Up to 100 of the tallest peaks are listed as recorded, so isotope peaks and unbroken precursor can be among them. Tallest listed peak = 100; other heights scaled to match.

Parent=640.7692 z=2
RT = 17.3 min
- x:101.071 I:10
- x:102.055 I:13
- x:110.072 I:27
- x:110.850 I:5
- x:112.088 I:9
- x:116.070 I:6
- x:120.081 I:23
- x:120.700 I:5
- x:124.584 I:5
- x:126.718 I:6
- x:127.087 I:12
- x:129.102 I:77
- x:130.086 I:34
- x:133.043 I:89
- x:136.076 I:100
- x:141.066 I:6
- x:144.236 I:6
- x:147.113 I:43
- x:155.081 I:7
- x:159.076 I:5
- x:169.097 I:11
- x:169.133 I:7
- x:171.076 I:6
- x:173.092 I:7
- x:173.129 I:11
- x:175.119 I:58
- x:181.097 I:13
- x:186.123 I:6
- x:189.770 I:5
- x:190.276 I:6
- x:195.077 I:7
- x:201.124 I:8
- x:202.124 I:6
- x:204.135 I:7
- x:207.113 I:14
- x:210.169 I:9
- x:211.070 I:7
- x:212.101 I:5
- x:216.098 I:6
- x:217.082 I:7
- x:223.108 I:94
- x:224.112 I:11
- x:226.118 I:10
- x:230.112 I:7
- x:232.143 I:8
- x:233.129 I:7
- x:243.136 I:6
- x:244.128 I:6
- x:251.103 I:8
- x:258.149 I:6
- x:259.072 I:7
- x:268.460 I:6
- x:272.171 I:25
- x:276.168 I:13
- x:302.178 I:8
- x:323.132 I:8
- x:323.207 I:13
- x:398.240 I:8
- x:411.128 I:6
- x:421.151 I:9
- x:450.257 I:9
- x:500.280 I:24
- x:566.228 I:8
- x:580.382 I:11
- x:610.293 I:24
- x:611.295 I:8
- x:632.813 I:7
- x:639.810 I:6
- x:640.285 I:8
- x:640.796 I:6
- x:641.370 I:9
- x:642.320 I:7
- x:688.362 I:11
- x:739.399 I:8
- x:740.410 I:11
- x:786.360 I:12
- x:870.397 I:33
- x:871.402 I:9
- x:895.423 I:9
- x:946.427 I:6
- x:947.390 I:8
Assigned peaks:
  147.11 y1
  450.26 y4
  610.29 y5
  870.40 y7
  251.10 b2
  411.13 b3
  129.10 y1-H2O
  130.09 y1-NH3
  223.11 a2
  421.15 YC(cam)P internal
  133.04 imm C(cam)
  136.08 imm Y
  224.11 a2 M+1
  611.30 y5 M+1
  871.40 y7 M+1
Peptide call: SYC(cam)PYC(cam)TTTK
Posterior probability: 98%
Alternatives: none
Modifications: carbamidomethylation on C3 and carbamidomethylation on C6
Molecular formula: C54H81N13O19S2
Monoisotopic mass: 1279.5213 Da
Bond coverage: 5 of 9
Protein match: Glutaredoxin (GLRX1, B7GDY5)
Organism: Phaeodactylum tricornutum
Precursor neutral mass: 1279.524 Da
Residues whose order the peaks leave open: S1-Y2, P4-Y5

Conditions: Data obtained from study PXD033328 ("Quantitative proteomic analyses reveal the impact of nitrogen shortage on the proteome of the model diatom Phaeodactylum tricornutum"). Sampled organism(s): Phaeodactylum tricornutum. The enzyme used for digestion was trypsin. Fragmentation was carried out by HCD, with Q Exactive HF as the instrument.